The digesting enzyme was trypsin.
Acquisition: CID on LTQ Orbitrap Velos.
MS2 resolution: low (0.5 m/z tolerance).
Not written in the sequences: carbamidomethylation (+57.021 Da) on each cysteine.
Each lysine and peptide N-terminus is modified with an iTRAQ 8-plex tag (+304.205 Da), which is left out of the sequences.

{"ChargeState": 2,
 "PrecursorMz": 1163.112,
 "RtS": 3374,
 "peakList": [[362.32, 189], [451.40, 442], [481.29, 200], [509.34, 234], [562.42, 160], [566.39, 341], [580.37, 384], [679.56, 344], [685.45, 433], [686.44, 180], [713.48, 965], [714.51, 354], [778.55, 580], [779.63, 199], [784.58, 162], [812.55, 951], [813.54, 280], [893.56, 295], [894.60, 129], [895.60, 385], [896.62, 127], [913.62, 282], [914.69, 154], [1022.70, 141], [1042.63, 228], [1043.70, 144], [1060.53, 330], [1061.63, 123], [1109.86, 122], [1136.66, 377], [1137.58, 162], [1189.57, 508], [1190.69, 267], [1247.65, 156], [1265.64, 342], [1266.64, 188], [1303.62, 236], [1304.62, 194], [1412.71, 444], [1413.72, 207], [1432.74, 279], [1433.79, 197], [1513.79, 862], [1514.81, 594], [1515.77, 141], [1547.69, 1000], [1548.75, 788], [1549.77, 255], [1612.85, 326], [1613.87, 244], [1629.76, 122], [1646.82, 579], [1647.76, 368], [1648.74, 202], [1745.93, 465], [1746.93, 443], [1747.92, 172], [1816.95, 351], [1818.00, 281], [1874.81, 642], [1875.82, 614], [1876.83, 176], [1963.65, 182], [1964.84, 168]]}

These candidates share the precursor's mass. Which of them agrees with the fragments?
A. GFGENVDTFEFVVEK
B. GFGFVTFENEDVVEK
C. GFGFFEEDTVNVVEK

The answer is B, GFGFVTFENEDVVEK.

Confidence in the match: 0.99
Peak annotations:
b1: 362.32
y1: 451.40
a2: 481.29
b2: 509.34
y2-H2O: 562.42
b3: 566.39
y2: 580.37
y3: 679.56
a4: 685.45
b4: 713.48
b4 13C: 714.51
y4: 778.55
y4 13C: 779.63
a5: 784.58
b5: 812.55
b5 13C: 813.54
y5: 893.56
y5 13C: 894.60
b6-H2O: 895.60
b6-H2O 13C: 896.62
b6: 913.62
b6 13C: 914.69
y6: 1022.70
b7-H2O: 1042.63
b7-H2O 13C: 1043.70
b7: 1060.53
b7 13C: 1061.63
y7: 1136.66
y7 13C: 1137.58
b8: 1189.57
b8 13C: 1190.69
y8-H2O: 1247.65
y8: 1265.64
y8 13C: 1266.64
b9: 1303.62
b9 13C: 1304.62
y9: 1412.71
y9 13C: 1413.72
b10: 1432.74
b10 13C: 1433.79
y10: 1513.79
y10 13C: 1514.81
b11: 1547.69
b11 13C: 1548.75
y11: 1612.85
y11 13C: 1613.87
b12-NH3: 1629.76
b12: 1646.82
b12 13C: 1647.76
b13: 1745.93
b13 13C: 1746.93
y13: 1816.95
y13 13C: 1818.00
b14: 1874.81
b14 13C: 1875.82